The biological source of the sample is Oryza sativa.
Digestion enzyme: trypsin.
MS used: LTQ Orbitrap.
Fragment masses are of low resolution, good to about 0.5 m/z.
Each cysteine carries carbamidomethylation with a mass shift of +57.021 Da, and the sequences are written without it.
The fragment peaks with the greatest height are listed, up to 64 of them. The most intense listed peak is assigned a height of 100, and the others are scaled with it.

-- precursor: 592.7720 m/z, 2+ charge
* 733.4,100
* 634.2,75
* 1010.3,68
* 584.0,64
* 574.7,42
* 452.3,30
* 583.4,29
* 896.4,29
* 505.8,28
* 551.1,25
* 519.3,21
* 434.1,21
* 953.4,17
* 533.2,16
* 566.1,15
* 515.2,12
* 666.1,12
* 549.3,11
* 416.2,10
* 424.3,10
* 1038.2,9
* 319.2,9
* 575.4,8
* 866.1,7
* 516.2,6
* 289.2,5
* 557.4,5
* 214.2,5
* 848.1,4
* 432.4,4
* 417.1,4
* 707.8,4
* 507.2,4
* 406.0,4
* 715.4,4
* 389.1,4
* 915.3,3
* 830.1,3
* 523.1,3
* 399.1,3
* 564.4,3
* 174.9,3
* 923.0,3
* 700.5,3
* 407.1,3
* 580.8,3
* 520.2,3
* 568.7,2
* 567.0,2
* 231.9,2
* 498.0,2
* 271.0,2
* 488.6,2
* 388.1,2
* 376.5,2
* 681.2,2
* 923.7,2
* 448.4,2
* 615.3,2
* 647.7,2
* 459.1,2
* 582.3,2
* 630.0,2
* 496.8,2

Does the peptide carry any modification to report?
No reportable modification.

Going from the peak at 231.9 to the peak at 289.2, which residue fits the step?
Gap 57.3: glycine (G), residue mass 57.0.

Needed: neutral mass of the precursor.
(m/z − 1.00728) × 2 = 1183.529 Da.

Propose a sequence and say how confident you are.
SSGGYVDSLGDK 99%

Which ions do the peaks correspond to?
{"733.4": "y7+", "634.2": "y6+", "1010.3": "y10+", "584.0": "p-H2O++", "452.3": "b5+", "896.4": "y8+", "505.8": "y10++", "551.1": "b6+", "519.3": "y5+", "434.1": "b5-H2O+", "953.4": "y9+", "533.2": "b6-H2O+", "666.1": "b7+", "549.3": "y11++", "424.3": "a5+", "1038.2": "b11+", "319.2": "y3+", "289.2": "b4+", "214.2": "b3-H2O+", "432.4": "y4+", "715.4": "y7-H2O+", "174.9": "b2+", "520.2": "y5+ isotope", "231.9": "b3+", "271.0": "b4-H2O+"}

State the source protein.
Os10g0518800 protein (LOC_Os10g37480, Q337B2), residues 539 to 550 (other genes whose proteins hold it: 2).

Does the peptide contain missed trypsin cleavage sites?
None.